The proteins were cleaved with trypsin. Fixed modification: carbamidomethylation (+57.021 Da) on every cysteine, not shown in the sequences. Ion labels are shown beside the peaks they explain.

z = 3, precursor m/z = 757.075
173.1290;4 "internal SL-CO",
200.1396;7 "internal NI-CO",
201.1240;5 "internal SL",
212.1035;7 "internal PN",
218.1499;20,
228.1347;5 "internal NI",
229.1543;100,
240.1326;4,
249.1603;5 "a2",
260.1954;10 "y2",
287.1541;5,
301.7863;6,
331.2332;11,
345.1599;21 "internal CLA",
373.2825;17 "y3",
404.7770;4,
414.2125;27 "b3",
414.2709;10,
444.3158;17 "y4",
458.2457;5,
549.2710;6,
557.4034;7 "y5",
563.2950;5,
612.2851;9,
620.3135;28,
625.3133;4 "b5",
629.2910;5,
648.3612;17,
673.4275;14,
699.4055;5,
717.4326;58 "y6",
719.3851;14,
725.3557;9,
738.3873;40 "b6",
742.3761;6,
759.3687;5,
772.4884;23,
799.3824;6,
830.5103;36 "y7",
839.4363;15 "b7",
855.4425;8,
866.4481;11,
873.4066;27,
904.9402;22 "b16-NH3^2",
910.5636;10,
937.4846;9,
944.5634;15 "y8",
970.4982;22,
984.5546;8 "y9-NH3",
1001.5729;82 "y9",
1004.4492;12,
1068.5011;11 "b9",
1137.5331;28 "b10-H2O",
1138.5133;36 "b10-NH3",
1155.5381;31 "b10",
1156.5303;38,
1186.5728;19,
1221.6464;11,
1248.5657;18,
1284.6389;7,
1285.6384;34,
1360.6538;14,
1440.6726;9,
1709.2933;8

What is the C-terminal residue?
Lysine, written K.

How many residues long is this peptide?
Its length is 20 residues.

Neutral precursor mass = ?
2268.203 Da, the result of (m/z minus 1.00728) times 3.

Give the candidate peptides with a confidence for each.
IYHPNITNDSLGNICLALLK
How sure: 0.99
Probably mixed in: MAKPYFIYPGYAFVAYPNR, charge 3, m/z 756.71; its peaks: y5 620.3135, y6 719.3851, y7 866.4481, y8 937.4846